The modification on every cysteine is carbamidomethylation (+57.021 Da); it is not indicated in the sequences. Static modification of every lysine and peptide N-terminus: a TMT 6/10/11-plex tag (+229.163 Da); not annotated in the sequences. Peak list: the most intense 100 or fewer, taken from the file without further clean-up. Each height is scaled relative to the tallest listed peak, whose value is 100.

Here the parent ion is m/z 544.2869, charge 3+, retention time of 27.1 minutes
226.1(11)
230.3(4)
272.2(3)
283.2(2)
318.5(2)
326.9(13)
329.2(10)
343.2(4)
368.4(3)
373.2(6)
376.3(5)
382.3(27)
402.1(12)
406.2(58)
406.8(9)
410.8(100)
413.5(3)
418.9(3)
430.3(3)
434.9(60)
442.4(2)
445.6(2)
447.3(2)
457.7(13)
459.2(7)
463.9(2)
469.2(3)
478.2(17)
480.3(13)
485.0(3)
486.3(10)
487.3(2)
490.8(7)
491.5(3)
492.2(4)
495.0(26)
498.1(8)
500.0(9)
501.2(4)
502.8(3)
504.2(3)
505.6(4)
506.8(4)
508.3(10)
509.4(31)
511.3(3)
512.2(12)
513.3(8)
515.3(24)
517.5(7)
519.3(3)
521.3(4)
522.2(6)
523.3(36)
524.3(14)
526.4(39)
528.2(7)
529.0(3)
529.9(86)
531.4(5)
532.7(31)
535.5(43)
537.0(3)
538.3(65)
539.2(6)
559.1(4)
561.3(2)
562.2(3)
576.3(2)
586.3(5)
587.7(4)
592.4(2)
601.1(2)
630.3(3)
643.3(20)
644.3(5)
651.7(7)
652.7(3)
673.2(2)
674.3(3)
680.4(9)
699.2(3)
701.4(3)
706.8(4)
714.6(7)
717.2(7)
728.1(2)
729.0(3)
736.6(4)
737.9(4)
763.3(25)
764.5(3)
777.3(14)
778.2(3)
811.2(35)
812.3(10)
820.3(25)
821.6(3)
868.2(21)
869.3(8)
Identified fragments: 272.2 (y2 +PR), 329.2 (y3 +G), 586.3 (y5 +EQ), 643.3 (y6 +G), 811.2 (y8 +PA), 406.2 (y8^2+), 868.2 (y9 +G), 434.9 (y9^2+), 763.3 (b6), 382.3 (b6^2+), 820.3 (b7 +G), 410.8 (b7^2+), 495.0 (b9^2+ +PA), 523.3 (b10^2+ +G), 680.4 (b13^2+ +EQG), 644.3 (y6 M+1), 764.5 (b6 M+1), 812.3 (y8 M+1), 869.3 (y9 M+1)
Candidate sequences:
#1 GPPGPQGPAGEQGPR: 99%
Formula: C67[13C]4H112N21[15N]O22
Theoretical neutral mass: 1629.8426 Da
Mass error: -2.3 ppm
Explained intensity: 41%
Backbone bonds with an ion: 6 of 14
Source protein: Collagen alpha-1(II) chain (COL2A1, P02458)
Order not fixed by the main ion series: G1-Q6, P8-A9, E11-Q12, P14-R15

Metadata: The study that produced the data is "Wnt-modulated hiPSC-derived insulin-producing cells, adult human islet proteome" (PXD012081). Biological source: Homo sapiens. Sample conditions: run type: fraction series; material: hiPSC-derived pancreatic endocrine cells and adult pancreatic islets (mixed in TMT pool); extract: basic pH reversed-phase peptide fraction. Enzyme used for proteolysis: trypsin. Mass spectrometer Orbitrap Fusion, fragmentation CID. Low-resolution MS/MS; allow 0.5 m/z on fragment masses.